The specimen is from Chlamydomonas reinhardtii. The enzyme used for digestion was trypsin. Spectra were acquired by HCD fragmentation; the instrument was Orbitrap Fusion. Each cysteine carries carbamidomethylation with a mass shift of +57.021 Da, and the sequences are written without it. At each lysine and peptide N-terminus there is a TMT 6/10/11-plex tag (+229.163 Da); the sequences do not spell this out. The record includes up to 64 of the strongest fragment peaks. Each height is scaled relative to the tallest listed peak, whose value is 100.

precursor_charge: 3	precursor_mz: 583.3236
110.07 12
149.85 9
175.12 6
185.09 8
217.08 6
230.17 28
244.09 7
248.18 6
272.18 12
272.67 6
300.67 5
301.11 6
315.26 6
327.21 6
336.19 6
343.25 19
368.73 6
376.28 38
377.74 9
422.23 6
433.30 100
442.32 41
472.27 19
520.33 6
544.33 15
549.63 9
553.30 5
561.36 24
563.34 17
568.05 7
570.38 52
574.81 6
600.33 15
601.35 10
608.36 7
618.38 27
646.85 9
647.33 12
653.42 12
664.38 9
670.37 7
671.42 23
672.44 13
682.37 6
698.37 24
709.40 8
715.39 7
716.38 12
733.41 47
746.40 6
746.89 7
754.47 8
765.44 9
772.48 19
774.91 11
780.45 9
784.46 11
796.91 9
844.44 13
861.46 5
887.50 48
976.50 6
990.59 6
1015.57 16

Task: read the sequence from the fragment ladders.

The 3+ precursor ion, m/z 583.3236, has neutral mass 1746.949 Da.

y series, read from the C-terminus, starting from water plus a proton (19.018):
y1 376.28: +357.26 = K(+229.16)
y2 433.30: +57.02 = G
y3 561.36: +128.06 = Q
y4 618.38: +57.02 = G
y5 733.41: +115.03 = maybe D
y6 861.46: +128.05 = Q
y7 976.50: +115.04 = D
Going from the last y ion to the whole peptide (MH+): 771.46 = a gap of unknown composition

b ladder, read from the N-terminal end, beginning with a proton (1.007):
b1 343.25: +342.24 = L/I with the terminal +229.16
b2 442.32: +99.07 = V
b3 570.38: +128.06 = Q
b4 671.42: +101.04 = T
b5 772.48: +101.06 = T
b6 887.50: +115.02 = D
b7 1015.57: +128.07 = Q

Result: LVQTTDQ[115.03]GQGK, incomplete where a mass is shown. L is written for L/I.

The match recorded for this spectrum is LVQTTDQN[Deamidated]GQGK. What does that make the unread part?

The gap of 115.03 is N[Deamidated], calculated 115.027.
Calculated mass 1746.952 Da; observed 1746.949 Da.

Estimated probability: 99%
Identified fragments: 376.28 is y1+, 433.30 is y2+, 561.36 is y3+, 618.38 is y4+, 733.41 is y5+, 861.46 is y6+, 976.50 is y7+, 343.25 is b1+, 442.32 is b2+, 570.38 is b3+, 671.42 is b4+, 772.48 is b5+, 887.50 is b6+, 1015.57 is b7+, 544.33 is y3-NH3+, 272.67 is y3-NH3++, 601.35 is y4-NH3+, 716.38 is y5-NH3+, 844.44 is y6-NH3+, 653.42 is b4-H2O+, 754.47 is b5-H2O+, 315.26 is a1+, 217.08 is internal TD, 244.09 is internal DQ, 301.11 is internal QN[Deamidated]G, 230.17 is intact tag